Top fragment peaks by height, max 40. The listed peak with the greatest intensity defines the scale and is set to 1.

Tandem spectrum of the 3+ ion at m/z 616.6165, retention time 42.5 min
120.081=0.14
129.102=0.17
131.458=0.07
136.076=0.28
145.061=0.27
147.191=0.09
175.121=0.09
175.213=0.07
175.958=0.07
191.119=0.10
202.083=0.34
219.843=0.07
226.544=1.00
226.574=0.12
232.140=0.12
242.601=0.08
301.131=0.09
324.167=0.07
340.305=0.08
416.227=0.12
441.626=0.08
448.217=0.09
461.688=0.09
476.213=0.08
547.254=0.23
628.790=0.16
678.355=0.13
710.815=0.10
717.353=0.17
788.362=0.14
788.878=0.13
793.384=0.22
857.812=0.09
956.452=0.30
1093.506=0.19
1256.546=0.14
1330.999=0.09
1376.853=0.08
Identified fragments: 175.121: y(1) | 416.227: y(4) | 678.355: y(6) | 793.384: y(7) | 956.452: y(8) | 1093.506: y(9) | 547.254: y(9)(2+) | 1256.546: y(10) | 628.790: y(10)(2+) | 788.362: y(13)(2+) | 145.061: b(2) | 202.083: b(3) | 301.131: YH internal | 136.076: Imm-Y
Leading candidate: SGGAGVYYHYDYVGSPR [secure]
Theoretical neutral mass: 1846.8275 Da; Backbone bonds with an ion: 10 of 16; From protein: Gylcosyl hydrolase 115 C-terminal domain-containing protein (FOMPIDRAFT_1061103, S8E281); Protein positions: 425-441; Observed mass: 1846.828 Da; Order not fixed by the main ion series: S1-G2, G5-Y7, Y12-V13, G14-P16

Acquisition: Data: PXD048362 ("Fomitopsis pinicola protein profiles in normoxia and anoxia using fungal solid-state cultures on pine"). The sample was taken from Fomitopsis pinicola. Proteins were proteolysed with trypsin. Tandem mass spectra were obtained on Orbitrap Exploris 480.